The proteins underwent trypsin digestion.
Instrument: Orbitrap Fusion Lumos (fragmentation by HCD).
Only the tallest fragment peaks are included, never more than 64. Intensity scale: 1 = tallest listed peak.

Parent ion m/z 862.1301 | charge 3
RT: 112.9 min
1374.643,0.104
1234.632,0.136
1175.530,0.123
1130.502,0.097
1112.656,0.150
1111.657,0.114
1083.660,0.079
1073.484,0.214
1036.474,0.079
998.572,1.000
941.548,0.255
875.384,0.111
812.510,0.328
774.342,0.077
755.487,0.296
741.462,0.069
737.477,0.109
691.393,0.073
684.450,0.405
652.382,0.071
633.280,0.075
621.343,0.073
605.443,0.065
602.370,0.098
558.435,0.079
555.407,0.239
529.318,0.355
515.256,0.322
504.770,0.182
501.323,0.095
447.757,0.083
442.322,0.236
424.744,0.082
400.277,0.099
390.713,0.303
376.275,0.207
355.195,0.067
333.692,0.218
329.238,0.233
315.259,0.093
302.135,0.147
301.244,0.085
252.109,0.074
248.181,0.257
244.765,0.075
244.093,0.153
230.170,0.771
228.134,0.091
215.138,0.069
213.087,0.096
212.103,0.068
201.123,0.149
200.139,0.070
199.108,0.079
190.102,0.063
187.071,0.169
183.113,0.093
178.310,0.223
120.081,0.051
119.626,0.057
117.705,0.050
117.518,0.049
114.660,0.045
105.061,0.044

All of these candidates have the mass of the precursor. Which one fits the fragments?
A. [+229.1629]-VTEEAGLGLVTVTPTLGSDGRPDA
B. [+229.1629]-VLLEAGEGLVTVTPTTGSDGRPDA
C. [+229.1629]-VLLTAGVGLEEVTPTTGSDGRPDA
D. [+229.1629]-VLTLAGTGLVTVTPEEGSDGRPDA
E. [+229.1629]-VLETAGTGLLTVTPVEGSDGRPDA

Option B.

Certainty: 99%
Peak assignments:
- y3, 302.135
- y5, 515.256
- y8, 774.342
- y9, 875.384
- y11, 1073.484
- y14, 1374.643
- b1, 329.238
- b2, 442.322
- b3, 555.407
- b4, 684.450
- b5, 755.487
- b6, 812.510
- b7, 941.548
- b8, 998.572
- b9, 1111.657
- y2-H2O, 187.071
- b5-H2O, 737.477
- a1, 301.244
- a9, 1083.660
- int(VT-H2O), 183.113
- int(TP), 199.108
- int(VT), 201.123
- int(PD), 213.087
- int(GEG), 244.093
- cleaved tag, 230.170
- b9 M+1, 1112.656